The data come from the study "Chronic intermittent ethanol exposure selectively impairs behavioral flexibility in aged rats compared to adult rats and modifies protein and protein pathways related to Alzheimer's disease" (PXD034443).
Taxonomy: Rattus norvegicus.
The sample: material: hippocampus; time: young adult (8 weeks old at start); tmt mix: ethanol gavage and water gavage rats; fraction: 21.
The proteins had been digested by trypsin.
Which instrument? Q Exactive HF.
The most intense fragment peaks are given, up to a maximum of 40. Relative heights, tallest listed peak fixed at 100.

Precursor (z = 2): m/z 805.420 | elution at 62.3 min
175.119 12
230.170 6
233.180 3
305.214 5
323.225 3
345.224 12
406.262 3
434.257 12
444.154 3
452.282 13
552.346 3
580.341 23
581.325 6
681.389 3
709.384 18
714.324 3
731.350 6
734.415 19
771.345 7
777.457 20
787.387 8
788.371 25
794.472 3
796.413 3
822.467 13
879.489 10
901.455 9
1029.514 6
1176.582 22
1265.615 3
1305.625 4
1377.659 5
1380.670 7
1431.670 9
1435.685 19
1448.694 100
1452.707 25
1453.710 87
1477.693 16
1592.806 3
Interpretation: [TMTpro]-EFQIGPC[Carbamidomethyl]EGIR (prob. 0.99)
PTMs: a TMTpro tag on the N-terminus and carbamidomethylation on C7 | Molecular formula: C64[13C]7H113N17[15N]2O21S | Monoisotopic mass: 1608.8255 Da | Intensity explained: 33% | Stretches of unproven order: P6-E8, G9-I10
Fragment matches: 175.119 [y1], 305.214 [cleaved tag], 345.224 [y3], 406.262 [a1], 434.257 [b1], 444.154 [internal GPC[Carbamidomethyl]E], 581.325 [b2], 681.389 [a3], 709.384 [b3], 714.324 [y6-NH3], 731.350 [y6], 771.345 [y7-NH3], 788.371 [y7], 794.472 [a4], 796.413 [prec-H2O++], 822.467 [b4], 879.489 [b5], 901.455 [y8], 1029.514 [y9], 1176.582 [y10], 1265.615 [b8]